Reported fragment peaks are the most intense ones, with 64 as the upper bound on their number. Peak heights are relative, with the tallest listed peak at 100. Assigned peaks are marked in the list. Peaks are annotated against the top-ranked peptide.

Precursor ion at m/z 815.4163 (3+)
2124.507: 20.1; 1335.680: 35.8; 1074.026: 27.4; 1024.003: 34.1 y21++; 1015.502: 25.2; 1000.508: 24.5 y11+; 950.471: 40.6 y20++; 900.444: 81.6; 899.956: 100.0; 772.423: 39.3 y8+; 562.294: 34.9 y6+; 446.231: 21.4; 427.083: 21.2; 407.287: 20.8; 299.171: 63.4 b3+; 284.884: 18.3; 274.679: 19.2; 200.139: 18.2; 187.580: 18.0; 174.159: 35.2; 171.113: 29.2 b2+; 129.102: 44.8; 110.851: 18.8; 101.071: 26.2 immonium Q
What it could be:
1) VAQVFTPGTHASTFGGNPLASAASR | 0.90
PTMs: none | Chemical formula: C107H166N32O34 | Protein: Acetylornithine aminotransferase (argD, A0A4P9C4Y5) | Residues: 270-294 | Observed mass: 2443.227 Da | Stretches of unproven order: V1-A2, T6-F14, G15-N17, P18-L19, A20-R25

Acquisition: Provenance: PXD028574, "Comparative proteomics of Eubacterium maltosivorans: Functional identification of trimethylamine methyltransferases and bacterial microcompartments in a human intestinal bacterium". Organism: Eubacterium maltosivorans. Sample details: material: cells; medium: basal medium with 2.5 g/L peptone and 2.5 g/L yeast extract; time: late exponential phase. Proteolysis: trypsin. The instrument in this experiment was Orbitrap Exploris 480; ions were fragmented by HCD.